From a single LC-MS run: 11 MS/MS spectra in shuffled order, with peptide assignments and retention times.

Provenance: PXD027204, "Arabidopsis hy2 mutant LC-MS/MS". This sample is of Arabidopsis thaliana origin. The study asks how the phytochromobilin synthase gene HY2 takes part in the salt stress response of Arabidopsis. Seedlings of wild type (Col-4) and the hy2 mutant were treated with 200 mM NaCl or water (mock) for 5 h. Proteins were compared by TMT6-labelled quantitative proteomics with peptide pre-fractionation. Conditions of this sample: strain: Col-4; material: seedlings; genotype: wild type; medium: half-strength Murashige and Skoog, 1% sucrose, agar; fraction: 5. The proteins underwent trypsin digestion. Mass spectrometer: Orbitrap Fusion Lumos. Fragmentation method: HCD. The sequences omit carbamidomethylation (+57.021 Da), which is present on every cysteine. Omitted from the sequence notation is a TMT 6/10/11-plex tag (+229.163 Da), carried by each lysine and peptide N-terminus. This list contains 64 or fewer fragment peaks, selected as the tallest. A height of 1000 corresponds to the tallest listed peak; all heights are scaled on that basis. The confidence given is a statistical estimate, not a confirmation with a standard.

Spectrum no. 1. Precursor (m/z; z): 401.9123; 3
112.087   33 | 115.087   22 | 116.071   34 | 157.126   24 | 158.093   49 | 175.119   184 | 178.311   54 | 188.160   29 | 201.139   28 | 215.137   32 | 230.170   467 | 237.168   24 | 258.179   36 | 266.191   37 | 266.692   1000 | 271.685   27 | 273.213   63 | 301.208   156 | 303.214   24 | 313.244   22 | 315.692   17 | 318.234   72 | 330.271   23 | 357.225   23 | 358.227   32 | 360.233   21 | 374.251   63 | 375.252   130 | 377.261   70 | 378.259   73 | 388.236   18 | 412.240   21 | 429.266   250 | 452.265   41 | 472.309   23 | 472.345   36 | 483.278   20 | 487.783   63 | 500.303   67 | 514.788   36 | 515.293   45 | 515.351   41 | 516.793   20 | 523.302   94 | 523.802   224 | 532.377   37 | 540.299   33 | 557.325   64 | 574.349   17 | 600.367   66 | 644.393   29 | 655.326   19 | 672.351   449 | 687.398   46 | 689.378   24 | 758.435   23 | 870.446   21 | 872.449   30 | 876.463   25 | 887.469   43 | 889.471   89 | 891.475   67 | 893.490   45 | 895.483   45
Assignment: AQAGDKR [0.99]
Identified fragments: 112.087: immonium R-NH3 | 158.093: y1-NH3 | 175.119: y1 | 230.170: intact tag | 258.179: y2-NH3²⁺ | 266.692: y2²⁺ | 273.213: a1 | 301.208: b1 | 315.692: y3-NH3²⁺ | 388.236: y5²⁺ | 412.240: b2-NH3 | 429.266: b2 | 452.265: y6²⁺ | 472.309: a3 | 483.278: b3-NH3 | 500.303: b3 | 515.351: y2-NH3 | 532.377: y2 | 540.299: b4-NH3 | 557.325: b4 | 655.326: b5-NH3 | 672.351: b5 | 687.398: y4-NH3 | 758.435: y5-NH3
RT: 9.5 min

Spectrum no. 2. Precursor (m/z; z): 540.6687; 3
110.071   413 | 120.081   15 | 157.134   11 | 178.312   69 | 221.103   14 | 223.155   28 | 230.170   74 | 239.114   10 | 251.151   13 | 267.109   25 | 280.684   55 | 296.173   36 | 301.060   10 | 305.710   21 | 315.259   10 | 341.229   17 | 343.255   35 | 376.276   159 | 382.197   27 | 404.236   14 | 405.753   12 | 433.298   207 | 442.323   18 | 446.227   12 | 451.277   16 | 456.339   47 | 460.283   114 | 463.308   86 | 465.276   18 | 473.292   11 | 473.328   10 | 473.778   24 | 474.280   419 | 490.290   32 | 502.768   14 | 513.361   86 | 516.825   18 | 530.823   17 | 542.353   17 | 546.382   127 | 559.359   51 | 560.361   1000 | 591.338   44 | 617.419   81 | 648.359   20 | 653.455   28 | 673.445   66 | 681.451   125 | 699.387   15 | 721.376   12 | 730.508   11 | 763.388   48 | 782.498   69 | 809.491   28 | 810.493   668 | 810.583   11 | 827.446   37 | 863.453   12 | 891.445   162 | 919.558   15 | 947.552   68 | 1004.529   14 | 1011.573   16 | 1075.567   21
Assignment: LLGPAEHIPSK [0.99]
Identified fragments: 110.071: immonium H | 223.155: y2-H2O²⁺ | 230.170: intact tag | 239.114: internal EH-CO | 251.151: internal HI | 267.109: internal EH | 280.684: y3²⁺ | 315.259: a1 | 343.255: b1 | 376.276: y1 | 405.753: y5²⁺ | 456.339: b2 | 463.308: y2 | 465.276: b7-H2O²⁺ | 474.280: b7²⁺ | 513.361: b3 | 530.823: b8²⁺ | 542.353: y3-H2O | 560.361: y3 | 653.455: a5 | 673.445: y4 | 681.451: b5 | 782.498: a6 | 810.493: b6 | 919.558: a7 | 947.552: b7
RT: 61.2 min

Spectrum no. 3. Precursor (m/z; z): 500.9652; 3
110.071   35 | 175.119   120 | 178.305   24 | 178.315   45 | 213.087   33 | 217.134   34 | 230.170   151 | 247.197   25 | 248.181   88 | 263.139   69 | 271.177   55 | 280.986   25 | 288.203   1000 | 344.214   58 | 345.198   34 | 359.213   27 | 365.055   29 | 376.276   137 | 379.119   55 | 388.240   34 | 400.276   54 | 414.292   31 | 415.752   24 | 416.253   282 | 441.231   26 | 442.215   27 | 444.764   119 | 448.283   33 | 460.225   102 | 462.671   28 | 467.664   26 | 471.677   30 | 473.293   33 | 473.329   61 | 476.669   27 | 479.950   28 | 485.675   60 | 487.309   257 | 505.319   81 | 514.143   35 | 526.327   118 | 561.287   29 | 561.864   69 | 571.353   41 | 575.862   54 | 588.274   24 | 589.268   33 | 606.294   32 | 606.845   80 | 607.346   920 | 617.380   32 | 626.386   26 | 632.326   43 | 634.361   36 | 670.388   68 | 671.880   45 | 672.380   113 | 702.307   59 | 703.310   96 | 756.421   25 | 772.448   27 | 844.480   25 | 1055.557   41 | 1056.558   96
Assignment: EKDGIPDLR [0.95]
Identified fragments: 175.119: y1 | 213.087: internal PD | 230.170: intact tag | 271.177: y2-NH3 | 288.203: y2 | 359.213: b1 | 416.253: b3²⁺ | 444.764: b4²⁺ | 473.293: internal KD | 607.346: b7²⁺ | 670.388: y6
RT: 46.9 min

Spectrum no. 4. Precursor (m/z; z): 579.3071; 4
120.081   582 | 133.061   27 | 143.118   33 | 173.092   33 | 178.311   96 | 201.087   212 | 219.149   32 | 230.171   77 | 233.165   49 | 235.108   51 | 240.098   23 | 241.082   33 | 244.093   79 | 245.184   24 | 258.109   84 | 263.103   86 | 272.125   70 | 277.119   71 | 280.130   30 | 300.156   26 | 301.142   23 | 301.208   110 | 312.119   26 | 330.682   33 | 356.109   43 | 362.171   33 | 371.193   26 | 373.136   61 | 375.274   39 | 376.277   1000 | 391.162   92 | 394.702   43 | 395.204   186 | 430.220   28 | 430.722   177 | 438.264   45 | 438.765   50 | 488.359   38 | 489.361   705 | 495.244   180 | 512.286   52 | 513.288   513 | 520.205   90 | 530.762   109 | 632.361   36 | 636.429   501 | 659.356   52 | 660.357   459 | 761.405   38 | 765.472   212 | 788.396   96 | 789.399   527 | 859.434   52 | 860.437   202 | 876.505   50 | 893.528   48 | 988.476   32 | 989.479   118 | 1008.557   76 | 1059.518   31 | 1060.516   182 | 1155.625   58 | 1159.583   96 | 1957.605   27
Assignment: APDFEAEAVFDQEFIK [0.99]
Identified fragments: 120.081: immonium F | 173.092: internal EA-CO | 201.087: internal EA | 230.171: intact tag | 235.108: internal DF-CO | 240.098: internal QE-H2O | 244.093: internal DQ | 245.184: y2²⁺ | 258.109: internal QE | 263.103: internal DF | 272.125: internal AEA | 277.119: internal FE | 300.156: internal EAV | 301.208: b1 | 362.171: internal VFD | 371.193: internal AEAV | 373.136: internal DQE | 376.277: y1 | 391.162: internal FDQ | 438.264: y5-H2O²⁺ | 489.361: y2 | 513.288: b3 | 520.205: internal FDQE | 632.361: a4 | 636.429: y3 | 660.357: b4 | 761.405: a5 | 765.472: y4 | 789.399: b5 | 860.437: b6 | 876.505: y5-NH3 | 893.528: y5 | 989.479: b7 | 1008.557: y6 | 1060.516: b8 | 1155.625: y7 | 1159.583: b9
RT: 101.0 min

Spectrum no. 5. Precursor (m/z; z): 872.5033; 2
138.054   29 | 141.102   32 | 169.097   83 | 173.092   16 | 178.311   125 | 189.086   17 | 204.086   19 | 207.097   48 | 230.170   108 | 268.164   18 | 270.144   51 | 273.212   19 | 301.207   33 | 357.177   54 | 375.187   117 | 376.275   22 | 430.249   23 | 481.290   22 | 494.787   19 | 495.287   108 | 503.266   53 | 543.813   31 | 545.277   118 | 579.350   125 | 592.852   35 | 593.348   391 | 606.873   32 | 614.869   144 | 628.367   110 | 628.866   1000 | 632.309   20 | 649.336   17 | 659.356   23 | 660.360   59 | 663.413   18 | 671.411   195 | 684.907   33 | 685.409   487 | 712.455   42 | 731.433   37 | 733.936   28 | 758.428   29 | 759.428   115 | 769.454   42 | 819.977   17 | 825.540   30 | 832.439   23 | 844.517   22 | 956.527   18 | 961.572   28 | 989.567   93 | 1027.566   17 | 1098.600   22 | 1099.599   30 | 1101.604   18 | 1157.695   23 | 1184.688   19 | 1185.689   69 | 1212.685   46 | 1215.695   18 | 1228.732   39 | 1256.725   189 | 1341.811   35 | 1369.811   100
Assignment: AEDSKPVAIPATS [0.99]
Identified fragments: 141.102: internal PA-CO | 169.097: internal PA | 173.092: internal AT | 189.086: y2-H2O | 207.097: y2 | 230.170: intact tag | 268.164: internal PVA | 270.144: internal PAT | 273.212: a1 | 301.207: b1 | 357.177: y4-H2O | 375.187: y4 | 430.249: b2 | 543.813: b6²⁺ | 545.277: b3 | 593.348: b7²⁺ | 628.866: b8²⁺ | 632.309: b4 | 685.409: b9²⁺ | 733.936: b10²⁺ | 769.454: b11²⁺ | 819.977: b12²⁺ | 961.572: a5 | 989.567: b5 | 1157.695: a7 | 1185.689: b7 | 1228.732: a8 | 1256.725: b8 | 1341.811: a9 | 1369.811: b9
RT: 46.9 min

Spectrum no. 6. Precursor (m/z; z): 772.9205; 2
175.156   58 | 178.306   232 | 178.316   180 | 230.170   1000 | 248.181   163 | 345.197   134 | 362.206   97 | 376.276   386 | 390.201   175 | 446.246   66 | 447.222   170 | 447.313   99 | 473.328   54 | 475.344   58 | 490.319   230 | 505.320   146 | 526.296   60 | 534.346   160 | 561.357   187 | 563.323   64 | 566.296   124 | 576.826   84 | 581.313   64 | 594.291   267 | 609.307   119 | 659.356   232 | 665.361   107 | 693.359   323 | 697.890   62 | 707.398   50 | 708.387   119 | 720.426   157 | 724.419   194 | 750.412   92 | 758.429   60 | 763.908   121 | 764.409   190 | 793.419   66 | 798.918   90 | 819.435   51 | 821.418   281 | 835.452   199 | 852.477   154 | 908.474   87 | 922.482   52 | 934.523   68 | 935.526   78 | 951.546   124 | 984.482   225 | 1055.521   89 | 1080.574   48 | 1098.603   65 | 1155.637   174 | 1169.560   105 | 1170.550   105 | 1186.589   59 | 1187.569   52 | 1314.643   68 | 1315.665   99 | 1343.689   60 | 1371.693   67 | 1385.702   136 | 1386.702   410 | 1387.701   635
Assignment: CGFVQYANK [0.99]
Identified fragments: 230.170: intact tag | 362.206: a1 | 376.276: y1 | 390.201: b1 | 447.222: b2 | 490.319: y2 | 561.357: y3 | 566.296: a3 | 594.291: b3 | 665.361: a4 | 693.359: b4 | 707.398: y4-NH3 | 724.419: y4 | 763.908: prec-H2O²⁺ | 764.409: prec-NH3²⁺ | 793.419: a5 | 821.418: b5 | 835.452: y5-NH3 | 852.477: y5 | 934.523: y6-NH3 | 935.526: y6-NH3 isotope | 951.546: y6 | 984.482: b6 | 1055.521: b7 | 1155.637: y8 | 1169.560: b8
RT: 55.5 min

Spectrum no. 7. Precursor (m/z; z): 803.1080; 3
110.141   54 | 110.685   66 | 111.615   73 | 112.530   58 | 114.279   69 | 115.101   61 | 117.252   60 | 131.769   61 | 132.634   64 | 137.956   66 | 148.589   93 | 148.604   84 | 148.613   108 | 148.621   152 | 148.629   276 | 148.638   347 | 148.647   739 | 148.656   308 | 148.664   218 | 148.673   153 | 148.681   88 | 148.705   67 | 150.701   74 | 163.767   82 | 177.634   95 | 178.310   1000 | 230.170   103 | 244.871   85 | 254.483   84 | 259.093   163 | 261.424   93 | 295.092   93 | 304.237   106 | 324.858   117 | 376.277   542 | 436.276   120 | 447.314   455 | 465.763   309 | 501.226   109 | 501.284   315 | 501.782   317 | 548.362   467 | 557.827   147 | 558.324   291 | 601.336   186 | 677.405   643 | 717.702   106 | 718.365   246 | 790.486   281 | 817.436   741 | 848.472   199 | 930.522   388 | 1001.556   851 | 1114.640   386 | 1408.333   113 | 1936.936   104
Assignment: IMDEVIAISSEEAIETAK [0.99]
Identified fragments: 230.170: intact tag | 376.277: y1 | 447.314: y2 | 548.362: y3 | 677.405: y4 | 718.365: b4 | 790.486: y5 | 817.436: b5 | 930.522: b6 | 1001.556: b7 | 1114.640: b8
RT: 110.0 min

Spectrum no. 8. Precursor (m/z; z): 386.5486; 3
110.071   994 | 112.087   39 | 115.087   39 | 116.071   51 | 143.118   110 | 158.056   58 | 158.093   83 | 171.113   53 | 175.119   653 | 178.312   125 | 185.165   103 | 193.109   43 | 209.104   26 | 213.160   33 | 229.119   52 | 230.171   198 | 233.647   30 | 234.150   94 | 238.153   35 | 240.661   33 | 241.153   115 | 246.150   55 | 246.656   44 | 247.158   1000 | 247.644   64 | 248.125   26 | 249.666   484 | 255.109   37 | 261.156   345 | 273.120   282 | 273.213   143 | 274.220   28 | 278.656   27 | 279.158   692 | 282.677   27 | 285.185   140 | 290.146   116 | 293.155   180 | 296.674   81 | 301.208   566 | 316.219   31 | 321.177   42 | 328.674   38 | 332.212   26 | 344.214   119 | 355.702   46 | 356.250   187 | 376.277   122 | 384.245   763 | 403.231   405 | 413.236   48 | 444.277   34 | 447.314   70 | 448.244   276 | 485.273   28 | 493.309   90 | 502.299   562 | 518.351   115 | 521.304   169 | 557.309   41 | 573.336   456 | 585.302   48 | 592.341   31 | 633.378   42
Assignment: AM[+15.9949]HAVIDR [0.99]
Identified fragments: 110.071: immonium H | 112.087: immonium R-NH3 | 143.118: internal AV-CO | 158.093: y1-NH3 | 171.113: internal AV | 175.119: y1 | 185.165: internal VI-CO | 209.104: internal HA | 213.160: internal VI | 229.119: internal ID | 230.171: intact tag | 273.120: y2-NH3 | 273.213: a1 | 278.656: y5-NH3²⁺ | 290.146: y2 | 293.155: b3²⁺ | 301.208: b1 | 328.674: b4²⁺ | 355.702: y6²⁺ | 384.245: b2-CH4SO | 403.231: y3 | 448.244: b2 | 485.273: y4-NH3 | 502.299: y4 | 521.304: b3-CH4SO | 557.309: a3 | 573.336: y5 | 585.302: b3 | 592.341: b4-CH4SO
RT: 11.5 min

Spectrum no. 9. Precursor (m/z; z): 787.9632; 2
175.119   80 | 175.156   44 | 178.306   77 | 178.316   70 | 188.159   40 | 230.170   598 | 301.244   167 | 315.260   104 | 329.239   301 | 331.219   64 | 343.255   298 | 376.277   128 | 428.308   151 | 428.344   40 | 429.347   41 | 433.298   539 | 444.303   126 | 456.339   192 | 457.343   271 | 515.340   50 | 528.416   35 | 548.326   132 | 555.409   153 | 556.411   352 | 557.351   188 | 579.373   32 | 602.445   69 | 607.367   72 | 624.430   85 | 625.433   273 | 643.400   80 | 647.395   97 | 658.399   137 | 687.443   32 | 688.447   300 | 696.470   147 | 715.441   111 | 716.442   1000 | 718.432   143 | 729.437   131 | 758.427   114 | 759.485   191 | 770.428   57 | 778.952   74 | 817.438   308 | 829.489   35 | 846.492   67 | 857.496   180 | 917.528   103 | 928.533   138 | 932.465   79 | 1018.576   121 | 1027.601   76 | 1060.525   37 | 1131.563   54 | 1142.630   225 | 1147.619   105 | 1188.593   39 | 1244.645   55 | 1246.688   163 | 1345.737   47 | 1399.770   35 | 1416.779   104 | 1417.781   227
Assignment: VVETAQAVDGK [0.99]
Identified fragments: 230.170: intact tag | 301.244: a1 | 329.239: b1 | 376.277: y1 | 428.308: b2 | 433.298: y2 | 548.326: y3 | 557.351: b3 | 647.395: y4 | 658.399: b4 | 718.432: y5 | 729.437: b5 | 778.952: prec-H2O²⁺ | 846.492: y6 | 857.496: b6 | 917.528: y7 | 928.533: b7 | 1018.576: y8 | 1027.601: b8 | 1142.630: b9 | 1147.619: y9 | 1246.688: y10
RT: 49.5 min

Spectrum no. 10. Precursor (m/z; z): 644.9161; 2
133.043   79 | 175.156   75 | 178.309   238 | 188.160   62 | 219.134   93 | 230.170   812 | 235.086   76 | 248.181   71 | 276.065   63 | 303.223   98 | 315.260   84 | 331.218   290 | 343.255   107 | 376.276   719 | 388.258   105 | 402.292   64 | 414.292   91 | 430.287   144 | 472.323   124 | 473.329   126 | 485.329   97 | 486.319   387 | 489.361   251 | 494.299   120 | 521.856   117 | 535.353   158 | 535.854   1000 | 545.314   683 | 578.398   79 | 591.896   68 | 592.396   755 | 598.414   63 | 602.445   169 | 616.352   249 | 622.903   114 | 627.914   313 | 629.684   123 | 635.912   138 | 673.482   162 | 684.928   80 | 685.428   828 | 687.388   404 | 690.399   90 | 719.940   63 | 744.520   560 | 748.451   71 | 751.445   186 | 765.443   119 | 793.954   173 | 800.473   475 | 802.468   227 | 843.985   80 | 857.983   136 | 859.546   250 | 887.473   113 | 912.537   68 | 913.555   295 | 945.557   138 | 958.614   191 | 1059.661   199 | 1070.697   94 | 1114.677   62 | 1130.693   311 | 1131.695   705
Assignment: TVDAALIK [0.99]
Identified fragments: 230.170: intact tag | 303.223: a1 | 331.218: b1 | 376.276: y1 | 402.292: a2 | 430.287: b2 | 489.361: y2 | 545.314: b3 | 602.445: y3 | 616.352: b4 | 635.912: prec-H2O²⁺ | 673.482: y4 | 687.388: b5 | 744.520: y5 | 800.473: b6 | 859.546: y6 | 913.555: b7 | 958.614: y7
RT: 57.2 min

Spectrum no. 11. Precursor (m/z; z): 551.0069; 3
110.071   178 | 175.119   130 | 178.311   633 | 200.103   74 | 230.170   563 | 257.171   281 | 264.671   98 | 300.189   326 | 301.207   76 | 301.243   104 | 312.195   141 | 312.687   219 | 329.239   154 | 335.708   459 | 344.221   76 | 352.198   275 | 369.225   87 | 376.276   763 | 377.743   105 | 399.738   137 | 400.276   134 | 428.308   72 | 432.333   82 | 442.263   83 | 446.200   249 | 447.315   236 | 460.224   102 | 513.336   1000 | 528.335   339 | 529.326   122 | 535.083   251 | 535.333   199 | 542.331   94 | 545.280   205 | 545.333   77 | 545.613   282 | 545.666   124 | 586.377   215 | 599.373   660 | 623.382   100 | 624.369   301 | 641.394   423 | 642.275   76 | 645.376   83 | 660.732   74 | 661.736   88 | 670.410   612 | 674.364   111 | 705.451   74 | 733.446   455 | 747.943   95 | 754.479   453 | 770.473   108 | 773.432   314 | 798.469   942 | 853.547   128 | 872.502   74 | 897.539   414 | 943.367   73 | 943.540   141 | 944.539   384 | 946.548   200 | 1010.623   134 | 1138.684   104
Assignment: AVQAAQVLQHK [0.99]
Identified fragments: 110.071: immonium H | 200.103: internal QA | 230.170: intact tag | 257.171: y2²⁺ | 301.207: b1 | 312.687: y3-NH3²⁺ | 376.276: y1 | 377.743: y4²⁺ | 400.276: b2 | 513.336: y2 | 528.335: b3 | 545.333: prec-NH3³⁺ | 545.666: prec-NH3³⁺ isotope | 599.373: b4 | 623.382: y3-H2O | 624.369: y3-NH3 | 641.394: y3 | 670.410: b5 | 754.479: y4 | 770.473: a6 | 798.469: b6 | 853.547: y5 | 897.539: b7 | 1010.623: b8 | 1138.684: b9
RT: 49.4 min